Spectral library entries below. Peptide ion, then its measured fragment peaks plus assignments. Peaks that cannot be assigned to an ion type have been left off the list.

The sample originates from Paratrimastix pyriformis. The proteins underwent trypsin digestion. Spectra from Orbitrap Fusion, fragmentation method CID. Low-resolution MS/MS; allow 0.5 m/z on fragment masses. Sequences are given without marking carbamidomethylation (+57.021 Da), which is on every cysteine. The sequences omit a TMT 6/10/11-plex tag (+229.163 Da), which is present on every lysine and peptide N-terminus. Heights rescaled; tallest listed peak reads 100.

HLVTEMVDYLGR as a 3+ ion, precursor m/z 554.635
175.21 <2>[y1] 232.23 <11>[y2] 290.21 <8>[b3 2+]
340.86 <9>[b4 2+] 345.24 <11>[y3] 367.33 <7>[b1]
405.48 <82>[b5 2+] 427.36 <8>[y7 2+] 461.76 <5>[b6-H2O 2+]
470.96 <100>[b6 2+] 480.37 <12>[b2] 491.74 <3>[y8 2+]
508.29 <25>[y4] 509.29 <6>[y4 isotope] 520.47 <58>[b7 2+]
542.53 <28>[y9 2+] 548.75 <13>[precursor-H2O 3+] 578.01 <48>[b8 2+]
579.35 <27>[b3] 580.35 <8>[b3 isotope] 605.34 <2>[y5-H2O]
623.31 <73>[y5] 624.43 <25>[y5 isotope] 659.65 <23>[b9 2+]
680.31 <6>[b4] 722.40 <42>[y6] 723.44 <15>[y6 isotope]
744.59 <4>[b11 2+] 809.46 <11>[b5] 810.58 <6>[b5 isotope]
853.40 <16>[y7] 854.51 <9>[y7 isotope] 940.39 <7>[b6]
941.48 <5>[b6 isotope] 982.38 <4>[y8] 983.37 <2>[y8 isotope]
1083.64 <6>[y9] 1084.65 <4>[y9 isotope]
Probability: 99%

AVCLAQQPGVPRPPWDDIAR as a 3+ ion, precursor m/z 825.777
301.29 <6>[b1] 359.24 <27>[y3] 360.25 <6>[y3 isotope]
400.37 <7>[b2] 474.31 <31>[y4] 475.22 <5>[y4 isotope]
560.17 <9>[b3] 611.98 <8>[y10 2+] 673.22 <9>[b4]
744.43 <14>[b5] 745.42 <8>[b5 isotope] 754.16 <21>[b12 2+]
866.54 <4>[y15 2+] 872.38 <9>[y7 or b6] 902.35 <11>[y16 2+]
958.77 <9>[y17 2+] 969.49 <18>[y8] 970.54 <11>[y8 isotope]
1000.60 <21>[b7] 1038.97 <22>[y18 2+] 1059.53 <100>[b17 2+]
1088.53 <22>[y19 2+] 1253.82 <9>[b10] 1254.89 <5>[b10 isotope]
Probability: 99%

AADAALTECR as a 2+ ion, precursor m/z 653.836
301.24 <12>[b1] 335.23 <57>[y2] 344.26 <3>[a2]
372.29 <7>[b2] 464.09 <2>[y3] 487.23 <96>[b3]
488.10 <6>[b3 isotope] 548.19 <3>[y4-NH3] 558.25 <13>[b4]
565.22 <6>[y4] 601.36 <3>[a5] 629.29 <23>[b5]
644.79 <25>[precursor-H2O 2+] 678.28 <6>[y5] 714.37 <3>[a6]
742.39 <28>[b6] 749.29 <9>[y6] 820.40 <100>[y7]
843.43 <15>[b7] 935.39 <11>[y8] 954.51 <15>[b8-H2O]
972.58 <53>[b8] 1006.54 <17>[y9] 1104.55 <4>[a9]
1132.58 <12>[b9]
Probability: 99%

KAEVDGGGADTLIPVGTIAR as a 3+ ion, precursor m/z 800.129
357.30 <3>[y7 2+] 394.42 <11>[b3 2+] 443.82 <3>[b4 2+]
501.49 <76>[b5 2+] 517.32 <6>[y5] 518.31 <3>[y5 isotope]
529.99 <5>[b6 2+] 558.44 <9>[b7 2+] 587.03 <12>[b8 2+]
616.38 <2>[y6] 622.57 <21>[b9 2+] 680.11 <76>[b10 2+]
695.39 <2>[y7-H2O] 696.45 <3>[y7-NH3] 713.42 <100>[y7]
714.43 <35>[y7 isotope] 721.63 <36>[b11-H2O 2+] 730.63 <56>[b11 2+]
777.84 <22>[b12-H2O 2+] 787.19 <63>[b12 2+] 826.57 <21>[y8]
827.59 <10>[y8 isotope] 843.42 <31>[b13 2+] 939.62 <7>[y9]
1001.76 <5>[b5] 1040.69 <14>[y10] 1041.74 <12>[y10 isotope]
1112.67 <4>[b19 2+] 1155.82 <7>[y11] 1156.78 <5>[y11 isotope]
1397.94 <11>[y15]
Probability: 99%

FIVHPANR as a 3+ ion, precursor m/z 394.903
175.20 <3>[y1] 229.22 <32>[y4 2+] 297.76 <8>[y5 2+]
360.24 <11>[y3] 363.86 <54>[b4 2+] 389.16 <4>[precursor-H2O 3+]
440.27 <2>[y4-NH3] 457.27 <100>[y4] 458.41 <7>[y4 isotope]
490.49 <8>[b2] 589.39 <67>[b3] 590.56 <6>[b3 isotope]
594.20 <3>[y5] 726.59 <14>[b4]
Probability: 99%

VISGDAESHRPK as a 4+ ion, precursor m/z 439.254
301.28 <3>[a1] 329.30 <25>[b1] 352.05 <54>[y7 3+]
384.03 <26>[y4 2+] 386.81 <3>[b6 2+] 390.37 <15>[y8 3+]
409.41 <23>[y9 3+] 414.40 <4>[a2] 427.51 <100>[y5 2+]
442.34 <3>[b2] 473.31 <7>[y2] 482.95 <9>[y6-H2O 2+]
491.94 <64>[y6 2+] 511.30 <4>[b3-H2O] 527.50 <42>[y7 2+]
529.35 <15>[b3] 530.38 <3>[b3 isotope] 584.93 <20>[y8 2+]
586.41 <11>[b4] 587.49 <2>[b4 isotope] 613.54 <21>[y9 2+]
641.47 <3>[b10 2+] 657.05 <8>[y10 2+] 701.41 <32>[b5]
702.47 <9>[b5 isotope] 772.44 <8>[b6] 773.45 <3>[b6 isotope]
Probability: 99%